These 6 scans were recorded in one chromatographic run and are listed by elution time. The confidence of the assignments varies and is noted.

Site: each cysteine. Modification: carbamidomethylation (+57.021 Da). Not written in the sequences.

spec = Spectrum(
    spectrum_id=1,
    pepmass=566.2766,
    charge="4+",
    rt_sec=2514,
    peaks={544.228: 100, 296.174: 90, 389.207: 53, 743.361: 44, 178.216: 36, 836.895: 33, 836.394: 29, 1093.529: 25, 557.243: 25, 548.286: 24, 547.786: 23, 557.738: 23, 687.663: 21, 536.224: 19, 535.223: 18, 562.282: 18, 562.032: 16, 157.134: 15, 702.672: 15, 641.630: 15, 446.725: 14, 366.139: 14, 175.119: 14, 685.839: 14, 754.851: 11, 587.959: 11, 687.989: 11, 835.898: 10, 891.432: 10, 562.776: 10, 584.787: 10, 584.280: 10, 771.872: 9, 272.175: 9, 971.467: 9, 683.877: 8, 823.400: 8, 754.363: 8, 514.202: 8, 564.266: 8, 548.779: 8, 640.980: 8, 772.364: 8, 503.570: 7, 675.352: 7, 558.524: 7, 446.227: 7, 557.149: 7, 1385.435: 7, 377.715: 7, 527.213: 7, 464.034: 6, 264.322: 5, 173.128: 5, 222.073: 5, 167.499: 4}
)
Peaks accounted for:
m/z 175.12: y_1 +R
m/z 272.18: y_2 +P
m/z 296.17: y_4++ +YR
m/z 389.21: y_6++ +GE
m/z 446.73: y_7++ +N(deam)
m/z 584.79: y_9++ +FE
m/z 754.85: y_12++ +PQD
m/z 503.57: y_12+++
m/z 587.96: y_14+++ +PR
m/z 377.72: b_6++
m/z 547.79: b_9++ +PQD
m/z 685.84: b_11++ +FE
m/z 743.36: b_12++ +N(deam)
m/z 771.87: b_13++ +G
m/z 836.39: b_14++ +E
m/z 157.13: a_2
m/z 562.03: precursor-NH3++++
m/z 548.29: b_9++ isotope
m/z 562.28: precursor-NH3++++ isotope
m/z 836.90: b_14++ isotope
What it could be:
1. AIRCPRPQDFEN(deam)GEYRPR 99%
Calculated monoisotopic mass: 2261.0760 Da; Backbone bonds with an ion: 9 of 17; Neutral mass: 2261.077 Da

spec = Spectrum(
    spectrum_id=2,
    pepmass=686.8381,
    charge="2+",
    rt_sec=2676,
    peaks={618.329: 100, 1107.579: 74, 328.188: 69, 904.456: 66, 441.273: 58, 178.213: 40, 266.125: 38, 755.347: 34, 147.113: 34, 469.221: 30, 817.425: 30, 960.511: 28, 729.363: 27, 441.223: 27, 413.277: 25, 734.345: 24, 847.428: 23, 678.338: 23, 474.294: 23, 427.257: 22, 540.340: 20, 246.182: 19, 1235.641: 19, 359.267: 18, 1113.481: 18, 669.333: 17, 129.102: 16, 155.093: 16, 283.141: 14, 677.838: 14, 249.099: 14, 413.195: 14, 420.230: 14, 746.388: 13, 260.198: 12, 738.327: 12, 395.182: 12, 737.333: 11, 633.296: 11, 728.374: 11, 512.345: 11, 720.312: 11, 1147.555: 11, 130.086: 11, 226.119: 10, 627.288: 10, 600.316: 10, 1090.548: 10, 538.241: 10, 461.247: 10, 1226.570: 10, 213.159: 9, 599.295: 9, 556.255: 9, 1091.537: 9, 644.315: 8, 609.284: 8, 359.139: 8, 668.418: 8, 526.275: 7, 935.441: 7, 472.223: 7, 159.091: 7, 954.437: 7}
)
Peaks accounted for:
m/z 147.11: y_1 +K
m/z 260.20: y_2 +I
m/z 420.23: y_3 +C
m/z 618.33: y_5 +PT
m/z 746.39: y_6 +Q
m/z 817.43: y_7 +A
m/z 904.46: y_8 +S
m/z 1090.55: y_9 +W
m/z 1147.56: y_10 +G
m/z 226.12: b_2 +KN(-nh3)
m/z 283.14: b_3 +G
m/z 469.22: b_4 +W
m/z 556.26: b_5 +S
m/z 627.29: b_6 +A
m/z 755.35: b_7 +Q
m/z 1113.48: b_10 +PTC
m/z 1226.57: b_11 +I
m/z 129.10: y_1-H2O
m/z 130.09: y_1-NH3
m/z 600.32: y_5-H2O
m/z 728.37: y_6-H2O
m/z 729.36: y_6-NH3
m/z 538.24: b_5-H2O
m/z 609.28: b_6-H2O
m/z 737.33: b_7-H2O
m/z 738.33: b_7-NH3
m/z 935.44: b_9-H2O
m/z 441.22: a_4
m/z 599.30: a_6
m/z 677.84: precursor-H2O++
m/z 359.14: int(PTC)
m/z 472.22: int(PTCI)
m/z 159.09: imm. W
m/z 678.34: precursor-H2O++ isotope
What it could be:
1. KN(-nh3)GWSAQPTCIK 75%
2. anything else 25%
Neutral mass: 1371.662 Da

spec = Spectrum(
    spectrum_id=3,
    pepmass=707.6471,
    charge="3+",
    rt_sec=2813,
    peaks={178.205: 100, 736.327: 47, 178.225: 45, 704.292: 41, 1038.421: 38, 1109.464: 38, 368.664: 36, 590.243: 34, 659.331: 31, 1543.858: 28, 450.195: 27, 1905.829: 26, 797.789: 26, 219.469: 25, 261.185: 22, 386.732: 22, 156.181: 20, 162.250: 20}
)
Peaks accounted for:
m/z 590.24: y_5
m/z 704.29: y_6 +N
m/z 1038.42: y_9 +NGY
m/z 1109.46: y_10 +A
m/z 736.33: b_5
m/z 368.66: b_5++
m/z 450.20: b_6++ +Y
What it could be:
1. KCYFHYLANGYNENN(deam)GR 50%
2. KCYFHYLANGYNEN(deam)NGR 30%
3. anything else 20%
The fragments leave the site open.
Neutral mass: 2119.919 Da

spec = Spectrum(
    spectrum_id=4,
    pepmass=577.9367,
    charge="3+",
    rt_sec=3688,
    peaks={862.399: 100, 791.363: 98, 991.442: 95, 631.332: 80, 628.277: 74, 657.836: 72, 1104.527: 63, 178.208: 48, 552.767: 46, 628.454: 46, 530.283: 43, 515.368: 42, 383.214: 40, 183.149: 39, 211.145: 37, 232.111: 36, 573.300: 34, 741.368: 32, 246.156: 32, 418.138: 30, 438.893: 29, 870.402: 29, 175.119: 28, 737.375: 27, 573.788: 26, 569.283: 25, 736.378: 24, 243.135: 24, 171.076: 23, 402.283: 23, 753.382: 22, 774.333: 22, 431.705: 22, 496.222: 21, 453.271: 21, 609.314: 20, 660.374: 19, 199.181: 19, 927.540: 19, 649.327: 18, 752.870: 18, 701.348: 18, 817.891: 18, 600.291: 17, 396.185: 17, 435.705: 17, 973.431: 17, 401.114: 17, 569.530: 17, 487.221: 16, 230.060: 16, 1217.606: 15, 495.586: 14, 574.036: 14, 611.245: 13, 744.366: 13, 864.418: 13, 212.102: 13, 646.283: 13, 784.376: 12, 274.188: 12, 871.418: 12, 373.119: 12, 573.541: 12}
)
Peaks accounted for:
m/z 246.16: y_2 +RA
m/z 383.21: y_3 +H
m/z 530.28: y_4 +F
m/z 631.33: y_5 +T
m/z 791.36: y_6 +C
m/z 396.19: y_6++
m/z 862.40: y_7 +A
m/z 431.71: y_7++
m/z 991.44: y_8 +E
m/z 496.22: y_8++
m/z 1104.53: y_9 +L
m/z 552.77: y_9++
m/z 1217.61: y_10 +L
m/z 609.31: y_10++
m/z 657.84: y_11++ +P
m/z 701.35: y_12++ +S
m/z 495.59: y_13+++ +T(-h2o)
m/z 418.14: b_4
m/z 628.28: b_6 +PL
m/z 741.37: b_7 +L
m/z 870.40: b_8 +E
m/z 774.33: y_6-NH3
m/z 973.43: y_8-H2O
m/z 487.22: y_8-H2O++
m/z 649.33: y_11-NH3++
m/z 230.06: b_2-H2O
m/z 171.08: int(ST(-h2o))
m/z 183.15: int(PL-CO)
m/z 211.15: int(PL)
m/z 243.14: int(LE)
m/z 453.27: int(PLLE)
What it could be:
1. CST(-h2o)SPLLEACTFHRA 45%
2. CS(-h2o)TSPLLEACTFHRA 45%
3. anything else 10%
The fragments leave the site open.
Neutral mass: 1730.788 Da

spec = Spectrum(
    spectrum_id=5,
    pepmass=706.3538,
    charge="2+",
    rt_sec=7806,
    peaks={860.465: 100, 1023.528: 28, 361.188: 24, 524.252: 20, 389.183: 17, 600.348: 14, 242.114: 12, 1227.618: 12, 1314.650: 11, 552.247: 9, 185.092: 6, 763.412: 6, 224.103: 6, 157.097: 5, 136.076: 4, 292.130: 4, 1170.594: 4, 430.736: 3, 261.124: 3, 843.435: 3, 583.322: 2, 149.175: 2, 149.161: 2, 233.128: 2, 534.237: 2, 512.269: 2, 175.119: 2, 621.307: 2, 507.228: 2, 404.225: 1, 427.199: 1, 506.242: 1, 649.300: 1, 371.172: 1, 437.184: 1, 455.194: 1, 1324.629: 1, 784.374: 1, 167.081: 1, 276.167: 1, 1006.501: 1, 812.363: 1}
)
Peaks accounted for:
m/z 175.12: y_1 +R
m/z 276.17: y_2 +T
m/z 404.23: y_3 +Q
m/z 600.35: y_5 +PV
m/z 763.41: y_6 +Y
m/z 860.47: y_7 +P
m/z 430.74: y_7++
m/z 1023.53: y_8 +Y
m/z 512.27: y_8++
m/z 1170.59: y_9 +F
m/z 1227.62: y_10 +G
m/z 1314.65: y_11 +S
m/z 185.09: b_2 +PS
m/z 242.11: b_3 +G
m/z 389.18: b_4 +F
m/z 552.25: b_5 +Y
m/z 649.30: b_6 +P
m/z 812.36: b_7 +Y
m/z 583.32: y_5-NH3
m/z 843.44: y_7-NH3
m/z 1006.50: y_8-NH3
m/z 167.08: b_2-H2O
m/z 224.10: b_3-H2O
m/z 371.17: b_4-H2O
m/z 534.24: b_5-H2O
m/z 157.10: a_2
m/z 361.19: a_4
m/z 524.25: a_5
m/z 621.31: a_6
m/z 233.13: int(YP-CO)
m/z 261.12: int(YP)
m/z 292.13: int(SGF)
m/z 455.19: int(SGFY)
m/z 136.08: imm. Y
What it could be:
1. PSGFYPYPVQTR 99%
Calculated monoisotopic mass: 1410.6932 Da; Backbone bonds with an ion: 10 of 11; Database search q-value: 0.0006; Neutral mass: 1410.693 Da; Cleavage: one end was not made by the enzyme

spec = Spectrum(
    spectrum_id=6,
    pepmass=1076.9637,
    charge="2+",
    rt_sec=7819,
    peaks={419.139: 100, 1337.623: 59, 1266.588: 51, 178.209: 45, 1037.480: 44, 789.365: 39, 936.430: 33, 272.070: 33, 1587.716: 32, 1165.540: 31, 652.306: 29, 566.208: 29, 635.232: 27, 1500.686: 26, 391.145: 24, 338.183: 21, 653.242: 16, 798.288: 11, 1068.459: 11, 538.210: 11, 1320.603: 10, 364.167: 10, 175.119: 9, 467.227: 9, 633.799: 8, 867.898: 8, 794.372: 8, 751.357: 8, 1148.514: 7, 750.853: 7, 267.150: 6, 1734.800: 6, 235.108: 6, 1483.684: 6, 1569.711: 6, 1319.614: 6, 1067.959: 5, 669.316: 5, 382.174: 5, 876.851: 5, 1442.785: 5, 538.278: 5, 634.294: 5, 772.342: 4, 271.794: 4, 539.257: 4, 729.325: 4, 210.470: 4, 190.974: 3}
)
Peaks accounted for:
m/z 175.12: y_1 +R
m/z 338.18: y_2 +Y
m/z 467.23: y_3 +E
m/z 652.31: y_5 +NA
m/z 789.37: y_6 +H
m/z 936.43: y_7 +F
m/z 1037.48: y_8 +T
m/z 1165.54: y_9 +Q
m/z 1266.59: y_10 +T
m/z 633.80: y_10++
m/z 1337.62: y_11 +A
m/z 669.32: y_11++
m/z 1500.69: y_12 +Y
m/z 750.85: y_12++
m/z 1587.72: y_13 +S
m/z 794.37: y_13++
m/z 1734.80: y_14 +F
m/z 867.90: y_14++
m/z 272.07: b_2 +CQ(-nh3)
m/z 419.14: b_3 +F
m/z 566.21: b_4 +F
m/z 653.24: b_5 +S
m/z 634.29: y_5-H2O
m/z 772.34: y_6-NH3
m/z 1148.51: y_9-NH3
m/z 1319.61: y_11-H2O
m/z 1320.60: y_11-NH3
m/z 1569.71: y_13-H2O
m/z 635.23: b_5-H2O
m/z 798.29: b_6-H2O
m/z 391.15: a_3
m/z 538.21: a_4
m/z 1067.96: precursor-H2O++
m/z 1068.46: precursor-NH3++
m/z 235.11: int(FS)
m/z 364.17: int(FFS-H2O)
m/z 382.17: int(FFS)
m/z 751.36: y_12++ isotope
What it could be:
1. CQ(-nh3)FFSYATQTFHNAEYR 75%
2. anything else 25%
Neutral mass: 2151.913 Da

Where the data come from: Source species: Macaca mulatta. Sample details: material: depleted plasma; health: cortical injury of primary motor cortex; time: 14 days after injury (before second infusion). The digesting enzyme was trypsin. Fragmentation was carried out by HCD, with Orbitrap Fusion Lumos as the instrument.